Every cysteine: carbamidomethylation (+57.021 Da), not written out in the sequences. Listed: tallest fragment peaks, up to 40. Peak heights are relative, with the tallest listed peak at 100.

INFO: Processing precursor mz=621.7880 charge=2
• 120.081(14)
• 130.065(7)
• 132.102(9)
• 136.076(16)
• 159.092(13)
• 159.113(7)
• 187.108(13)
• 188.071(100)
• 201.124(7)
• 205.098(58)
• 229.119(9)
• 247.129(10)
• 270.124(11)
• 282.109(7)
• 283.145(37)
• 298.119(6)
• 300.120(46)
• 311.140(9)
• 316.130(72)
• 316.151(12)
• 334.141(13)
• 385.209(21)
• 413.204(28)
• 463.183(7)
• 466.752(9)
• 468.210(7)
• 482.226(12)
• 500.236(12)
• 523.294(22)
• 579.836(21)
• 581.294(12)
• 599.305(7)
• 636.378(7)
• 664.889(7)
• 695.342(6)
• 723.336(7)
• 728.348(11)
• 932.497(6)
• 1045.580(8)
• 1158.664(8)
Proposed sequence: FYPSDISVEW, probability 90%
Elemental formula: C60H79N11O18
Precursor error: +0.8 ppm
Intensity explained: 52%
Cleavages seen: 4 of 9
Organism: Homo sapiens
Precursor neutral mass: 1241.561 Da
Cleavage: one end was not made by the enzyme
What each peak is:
205.10	y(1)
334.14	y(2)
311.14	b(2)
723.34	b(6)
316.13	y(2)-H2O
283.15	a(2)
695.34	a(6)
282.11	int PSD-H2O
300.12	int PSD
316.15	int SDI
413.20	int PSDI
463.18	int YPSD
500.24	int PSDIS
599.31	int PSDISV
120.08	imm F
136.08	imm Y
159.09	imm W

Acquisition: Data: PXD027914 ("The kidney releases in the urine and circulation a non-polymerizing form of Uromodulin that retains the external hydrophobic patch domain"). This sample is of Homo sapiens origin. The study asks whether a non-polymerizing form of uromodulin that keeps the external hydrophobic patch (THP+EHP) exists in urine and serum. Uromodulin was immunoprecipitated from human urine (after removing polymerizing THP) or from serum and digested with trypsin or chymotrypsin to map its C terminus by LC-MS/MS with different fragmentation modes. Conditions of this sample: method: Orbitrap Fusion Lumos, chymotrypsin digest, EThcD. Peptides were produced with chymotrypsin as the protease. MS/MS fragmentation: HCD.